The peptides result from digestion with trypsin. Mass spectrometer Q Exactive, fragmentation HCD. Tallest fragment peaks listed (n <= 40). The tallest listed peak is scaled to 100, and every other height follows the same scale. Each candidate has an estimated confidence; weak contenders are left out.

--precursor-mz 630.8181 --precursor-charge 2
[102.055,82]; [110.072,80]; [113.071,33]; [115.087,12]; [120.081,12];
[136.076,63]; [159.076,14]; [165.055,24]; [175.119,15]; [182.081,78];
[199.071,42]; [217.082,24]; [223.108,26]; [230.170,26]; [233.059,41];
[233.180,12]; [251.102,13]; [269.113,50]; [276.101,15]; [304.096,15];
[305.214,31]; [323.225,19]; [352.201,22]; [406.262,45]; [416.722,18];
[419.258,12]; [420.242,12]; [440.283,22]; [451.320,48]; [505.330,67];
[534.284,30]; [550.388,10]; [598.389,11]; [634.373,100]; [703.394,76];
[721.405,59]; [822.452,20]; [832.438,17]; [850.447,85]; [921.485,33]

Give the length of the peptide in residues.
It has 9 residues.

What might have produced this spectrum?
1. (tmtpro)-TVESEAASY, 99%

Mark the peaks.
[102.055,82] imm(E); [110.072,80] ?; [113.071,33] ?; [115.087,12] ?; [120.081,12] ?;
[136.076,63] imm(Y); [159.076,14] AS internal; [165.055,24] ?; [175.119,15] ?; [182.081,78] y1;
[199.071,42] ES-H2O internal; [217.082,24] ES internal; [223.108,26] ?; [230.170,26] ?; [233.059,41] ?;
[233.180,12] ?; [251.102,13] y2-H2O; [269.113,50] y2; [276.101,15] ?; [304.096,15] ?;
[305.214,31] whole tag; [323.225,19] ?; [352.201,22] ?; [406.262,45] b1; [416.722,18] ?;
[419.258,12] ?; [420.242,12] ?; [440.283,22] ?; [451.320,48] ?; [505.330,67] b2;
[534.284,30] ?; [550.388,10] ?; [598.389,11] ?; [634.373,100] b3; [703.394,76] b4-H2O;
[721.405,59] b4; [822.452,20] a5; [832.438,17] b5-H2O; [850.447,85] b5; [921.485,33] b6

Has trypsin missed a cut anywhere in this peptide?
No.

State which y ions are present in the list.
y1 and y2.